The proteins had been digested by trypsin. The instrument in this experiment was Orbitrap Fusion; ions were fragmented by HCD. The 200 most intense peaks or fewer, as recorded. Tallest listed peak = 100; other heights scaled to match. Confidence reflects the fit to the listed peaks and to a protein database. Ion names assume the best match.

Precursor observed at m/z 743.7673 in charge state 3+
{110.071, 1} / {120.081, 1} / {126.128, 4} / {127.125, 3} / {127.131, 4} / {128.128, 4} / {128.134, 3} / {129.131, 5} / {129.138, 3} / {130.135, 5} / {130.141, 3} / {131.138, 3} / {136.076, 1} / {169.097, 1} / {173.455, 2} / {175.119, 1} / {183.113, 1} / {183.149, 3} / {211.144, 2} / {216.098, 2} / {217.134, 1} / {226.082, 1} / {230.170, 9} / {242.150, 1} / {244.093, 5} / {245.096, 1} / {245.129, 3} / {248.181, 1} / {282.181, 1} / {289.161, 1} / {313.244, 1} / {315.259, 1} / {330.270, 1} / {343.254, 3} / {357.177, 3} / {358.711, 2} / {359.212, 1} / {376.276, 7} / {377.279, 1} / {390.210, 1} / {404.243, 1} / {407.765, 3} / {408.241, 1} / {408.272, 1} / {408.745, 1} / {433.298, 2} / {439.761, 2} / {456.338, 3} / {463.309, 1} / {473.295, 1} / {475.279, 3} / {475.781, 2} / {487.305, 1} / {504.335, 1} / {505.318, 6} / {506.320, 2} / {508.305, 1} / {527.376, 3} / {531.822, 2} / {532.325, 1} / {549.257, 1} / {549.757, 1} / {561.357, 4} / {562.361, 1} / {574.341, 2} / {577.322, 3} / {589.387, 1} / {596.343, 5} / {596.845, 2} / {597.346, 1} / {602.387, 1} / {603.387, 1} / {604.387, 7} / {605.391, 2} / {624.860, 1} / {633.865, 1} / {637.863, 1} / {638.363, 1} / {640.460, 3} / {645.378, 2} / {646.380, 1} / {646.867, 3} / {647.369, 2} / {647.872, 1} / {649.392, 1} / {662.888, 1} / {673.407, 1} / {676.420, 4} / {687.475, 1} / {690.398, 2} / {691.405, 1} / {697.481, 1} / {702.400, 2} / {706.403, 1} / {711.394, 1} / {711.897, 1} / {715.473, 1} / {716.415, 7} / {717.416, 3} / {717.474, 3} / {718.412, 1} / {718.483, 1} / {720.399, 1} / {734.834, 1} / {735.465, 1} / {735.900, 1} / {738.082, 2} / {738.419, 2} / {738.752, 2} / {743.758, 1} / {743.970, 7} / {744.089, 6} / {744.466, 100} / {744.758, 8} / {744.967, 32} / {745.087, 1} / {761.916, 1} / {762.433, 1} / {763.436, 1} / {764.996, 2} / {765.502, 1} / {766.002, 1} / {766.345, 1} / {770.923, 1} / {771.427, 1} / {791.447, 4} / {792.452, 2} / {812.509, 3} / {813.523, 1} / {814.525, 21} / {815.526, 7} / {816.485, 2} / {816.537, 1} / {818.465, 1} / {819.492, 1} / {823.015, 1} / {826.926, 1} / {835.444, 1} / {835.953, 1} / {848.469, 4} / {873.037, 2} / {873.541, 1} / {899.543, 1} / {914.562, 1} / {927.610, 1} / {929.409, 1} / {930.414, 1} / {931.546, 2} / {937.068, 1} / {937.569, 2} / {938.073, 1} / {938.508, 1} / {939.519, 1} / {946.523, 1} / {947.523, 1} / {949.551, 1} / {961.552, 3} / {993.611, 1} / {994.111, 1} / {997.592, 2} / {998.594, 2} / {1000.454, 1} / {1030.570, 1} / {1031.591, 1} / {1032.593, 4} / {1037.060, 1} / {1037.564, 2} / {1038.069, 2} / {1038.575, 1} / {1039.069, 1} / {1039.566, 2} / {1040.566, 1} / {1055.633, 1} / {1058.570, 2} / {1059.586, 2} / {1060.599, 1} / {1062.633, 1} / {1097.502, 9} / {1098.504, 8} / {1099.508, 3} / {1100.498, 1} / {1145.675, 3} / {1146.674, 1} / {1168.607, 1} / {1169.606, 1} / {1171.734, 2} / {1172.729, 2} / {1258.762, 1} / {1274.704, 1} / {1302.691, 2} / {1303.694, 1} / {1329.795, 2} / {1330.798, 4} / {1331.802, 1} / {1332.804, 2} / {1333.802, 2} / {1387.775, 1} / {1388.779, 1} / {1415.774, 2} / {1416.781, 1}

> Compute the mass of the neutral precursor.
2228.280 Da, calculated as (m/z − 1.00728) × 3.

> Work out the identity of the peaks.
y5 814.53; intact tag 230.17; y5 isotope 815.53; y3 604.39; y1 376.28; y2 505.32; b2 244.09; tag reporter 130.14; tag reporter 129.13; tag reporter 127.13; tag reporter 128.13; tag reporter 126.13; tag reporter 130.14; tag reporter 128.13; y5^2+ 407.77; tag reporter 127.13; tag reporter 131.14; b3 357.18; tag reporter 129.14; y4 717.47; int DK[+229.1629]PF 717.42; b7 1058.57; y3 isotope 605.39; a2 216.10; int TDK[+229.1629] 574.34; y8 1171.73; y11^2+ 873.04; int QTDK[+229.1629] 702.40; y9^2+ 765.00; y12^2+ isotope 937.57; y8 isotope 1172.73; b9 1302.69; b10 1415.77; y2 isotope 506.32; y12^2+ 937.07; y11^2+ isotope 873.54; y9^2+ isotope 765.50; b9 isotope 1303.69; y6 927.61; int K[+229.1629]PFI 715.47; b2-18 226.08; b10 isotope 1416.78; y13^2+ 993.61; F immonium 120.08; y1 isotope 377.28; a10 1387.78; y4 isotope 718.48; y12^2+ 2nd isotope 938.07; y9^2+ 2nd isotope 766.00; y13^2+ isotope 994.11; int K[+229.1629]PF 602.39; a10 isotope 1388.78; y2-18 487.31; a9 1274.70; a7 1030.57; b2 isotope 245.10

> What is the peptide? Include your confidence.
NELQTDK[+229.1629]PFIPLVEK[+229.1629]
ID confidence: 99%
Other candidates: none in contention

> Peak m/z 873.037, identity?
Ion: y11^2+. m/z: 873.037. Corresponds to the last 11 residues (TDKPFIPLVEK), charge 2+.

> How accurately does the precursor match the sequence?
Compared with the calculated m/z (743.7680), the error amounts to -1.0 ppm.

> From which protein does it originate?
Damage-control phosphatase ARMT1 (ARMT1, Q9H993), residues 67 to 81.